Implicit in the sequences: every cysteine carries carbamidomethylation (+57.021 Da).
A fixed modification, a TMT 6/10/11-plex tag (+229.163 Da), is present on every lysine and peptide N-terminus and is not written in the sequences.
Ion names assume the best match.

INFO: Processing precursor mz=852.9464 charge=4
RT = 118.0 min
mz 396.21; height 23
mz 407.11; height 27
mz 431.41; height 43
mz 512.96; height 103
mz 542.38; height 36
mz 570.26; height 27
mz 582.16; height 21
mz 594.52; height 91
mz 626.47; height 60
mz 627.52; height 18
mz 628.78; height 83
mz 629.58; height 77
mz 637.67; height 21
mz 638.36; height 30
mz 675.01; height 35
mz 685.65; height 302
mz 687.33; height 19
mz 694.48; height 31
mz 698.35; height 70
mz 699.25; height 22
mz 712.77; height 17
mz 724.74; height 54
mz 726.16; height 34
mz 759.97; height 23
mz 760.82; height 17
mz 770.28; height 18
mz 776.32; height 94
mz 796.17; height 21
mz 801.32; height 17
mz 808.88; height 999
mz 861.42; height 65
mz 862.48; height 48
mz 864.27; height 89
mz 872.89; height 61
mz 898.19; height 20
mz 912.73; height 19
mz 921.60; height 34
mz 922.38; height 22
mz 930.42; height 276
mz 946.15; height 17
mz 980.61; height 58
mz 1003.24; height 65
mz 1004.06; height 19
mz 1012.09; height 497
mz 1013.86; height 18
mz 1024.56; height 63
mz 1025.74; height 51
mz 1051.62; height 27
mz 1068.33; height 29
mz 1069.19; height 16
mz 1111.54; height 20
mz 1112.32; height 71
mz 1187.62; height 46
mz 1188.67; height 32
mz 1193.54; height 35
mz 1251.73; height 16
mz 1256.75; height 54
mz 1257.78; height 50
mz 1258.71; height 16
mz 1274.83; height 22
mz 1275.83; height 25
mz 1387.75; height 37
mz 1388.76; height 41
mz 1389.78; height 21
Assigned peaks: b6(2+) 512.96, b3 570.26, b7(2+) 594.52, y12(2+) 626.47, b8-18(2+) 628.78, b4 698.35, b4 M+1 699.25, y15(2+) 759.97, b10(2+) or b18(3+) 776.32, y16(2+) 808.88, b5 861.42, y18(2+) 930.42, b6 1024.56, b6 M+1 1025.74, y21(2+) 1111.54, b7 1187.62, b7 M+1 1188.67, b9 1387.75
Best match: QLVQYYYSIYDQPAPVPAPGQPTPPHPR - 0.99
Modified residues: only the fixed ones; Calculated mass: 3407.7506 Da; Intensity explained: 49%; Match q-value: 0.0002; Protein: NTF2-related export protein (PAPYR_9202, A0ABQ8UG37); Organism: Paratrimastix pyriformis; Measured neutral mass: 3407.756 Da; Order not fixed by the main ion series: Q1-V3, S8-I9, D11-Q12, A14-V16, P17-R28

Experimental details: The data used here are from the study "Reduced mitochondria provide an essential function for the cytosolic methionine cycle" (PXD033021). Derived from Paratrimastix pyriformis. Proteins were subjected to digestion with trypsin. The peptide ions were fragmented by CID; the mass spectrometer was Orbitrap Fusion. Expect fragment mass errors of up to 0.5 m/z.